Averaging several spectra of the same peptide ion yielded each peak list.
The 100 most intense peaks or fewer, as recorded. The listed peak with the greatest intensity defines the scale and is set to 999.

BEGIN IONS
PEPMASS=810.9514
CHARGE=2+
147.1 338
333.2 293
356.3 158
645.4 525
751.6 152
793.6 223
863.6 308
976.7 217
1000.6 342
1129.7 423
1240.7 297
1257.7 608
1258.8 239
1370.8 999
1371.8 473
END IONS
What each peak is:
mz,ion
147.1,y1
333.2,y3
645.4,y6
1000.6,y9
1129.7,y10
1257.7,y11
1370.8,y12
863.6,b7
976.7,b8
1240.7,y11-NH3
1258.8,y11 13C
1371.8,y12 13C
Possible peptides:
#1 IHLQEEIIALQGEK (very high)
Modifications: none; Chemical formula: C72H121N19O23; Monoisotopic mass: 1619.8883 Da; Intensity explained: 90%; Backbone bonds with an ion: 8 of 13

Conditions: Sample origin: Zea mays. Fragment ions were generated by HCD. Fragment m/z values are accurate only to about 0.5.